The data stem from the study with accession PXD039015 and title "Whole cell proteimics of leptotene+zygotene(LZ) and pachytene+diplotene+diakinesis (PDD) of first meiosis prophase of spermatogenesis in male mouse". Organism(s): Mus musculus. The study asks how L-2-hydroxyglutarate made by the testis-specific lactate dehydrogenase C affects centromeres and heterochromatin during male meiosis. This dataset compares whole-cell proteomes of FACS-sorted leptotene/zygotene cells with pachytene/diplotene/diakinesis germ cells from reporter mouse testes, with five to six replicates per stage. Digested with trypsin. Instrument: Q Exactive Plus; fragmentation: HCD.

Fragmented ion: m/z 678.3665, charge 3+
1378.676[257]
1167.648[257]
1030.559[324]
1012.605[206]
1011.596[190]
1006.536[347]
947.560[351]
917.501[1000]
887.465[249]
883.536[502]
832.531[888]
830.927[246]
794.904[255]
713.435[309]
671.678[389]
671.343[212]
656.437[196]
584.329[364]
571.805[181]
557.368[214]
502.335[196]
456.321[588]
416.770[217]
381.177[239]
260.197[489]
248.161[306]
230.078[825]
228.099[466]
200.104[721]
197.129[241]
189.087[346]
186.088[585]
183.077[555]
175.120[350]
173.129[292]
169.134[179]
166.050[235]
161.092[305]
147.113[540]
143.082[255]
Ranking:
1) AQGSFMRPTGVSSAVTPVLK (prob. 0.90)
Formula: C89H149N25O27S | Monoisotopic mass: 2032.0775 Da | Precursor error: +0.1 ppm | Matched intensity: 34% | Cleavages seen: 6 of 19 | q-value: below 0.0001 | Protein match: Nucleolar pre-ribosomal-associated protein 1 (Urb1, Q571H0) | Protein's organism: Mus musculus | Observed mass: 2032.078 Da
Annotated peaks: 917.501 -> y18++; 200.104 -> b2; 456.321 -> y4; 183.077 -> b2-NH3; 147.113 -> y1; 883.536 -> y9-H2O; 260.197 -> y2; 381.177 -> b7-NH3++; 557.368 -> y5; 656.437 -> y6